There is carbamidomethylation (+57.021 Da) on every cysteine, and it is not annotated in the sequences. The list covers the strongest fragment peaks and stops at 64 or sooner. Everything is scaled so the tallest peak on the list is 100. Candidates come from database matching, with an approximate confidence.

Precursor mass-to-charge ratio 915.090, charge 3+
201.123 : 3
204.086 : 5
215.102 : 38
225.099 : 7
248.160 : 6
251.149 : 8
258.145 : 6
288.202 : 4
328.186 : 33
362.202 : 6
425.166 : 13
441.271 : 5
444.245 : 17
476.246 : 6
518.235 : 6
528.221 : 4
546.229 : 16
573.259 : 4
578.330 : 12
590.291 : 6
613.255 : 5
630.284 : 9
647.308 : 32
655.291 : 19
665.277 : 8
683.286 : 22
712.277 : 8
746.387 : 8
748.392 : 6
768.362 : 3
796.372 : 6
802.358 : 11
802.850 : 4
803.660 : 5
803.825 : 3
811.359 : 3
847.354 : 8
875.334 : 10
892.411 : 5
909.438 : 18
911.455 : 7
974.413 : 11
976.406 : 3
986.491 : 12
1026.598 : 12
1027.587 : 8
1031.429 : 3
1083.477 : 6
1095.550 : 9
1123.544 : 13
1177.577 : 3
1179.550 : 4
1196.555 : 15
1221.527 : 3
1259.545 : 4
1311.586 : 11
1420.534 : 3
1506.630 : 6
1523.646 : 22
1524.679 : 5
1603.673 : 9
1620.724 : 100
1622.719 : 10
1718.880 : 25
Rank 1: DVIIHSTYGHPPDDGTEYVGNNNTK - 99%
PTMs: none
Calculated monoisotopic mass: 2742.2522 Da
Share of listed intensity explained: 63%
Backbone bonds with an ion: 16 of 24
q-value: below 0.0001
Measured neutral mass: 2742.248 Da
Residues the ladder does not order: D1-V2, S6-G9, P12-D13, G15-E17, T24-K25
Peak annotations: 1620.724 y15, 215.102 b2, 328.186 b3, 647.308 y6, 1523.646 y14, 909.438 y8, 1196.555 y11, 425.166 internal PPDD, 1123.544 b10, 578.330 b5, 986.491 b9, 802.358 y15-NH3(2+), 1311.586 y12, 630.284 y6-NH3, 1603.673 y15-NH3, 1095.550 a10, 746.387 y7, 251.149 internal IH, 225.099 internal HS, 911.455 b8-H2O, 1506.630 y14-NH3, 476.246 y4, 1083.477 y20(2+), 248.160 y2, 748.392 b7-H2O, 590.291 y5, 362.202 y3, 441.271 b4, 892.411 y8-NH3, 573.259 y5-NH3, 1031.429 y19-NH3(2+)

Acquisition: The sample was prepared from Schistosoma mansoni. Recorded for this sample: material: male head; time: adult, 45 days after mouse infection; sex: male. Protease used: trypsin.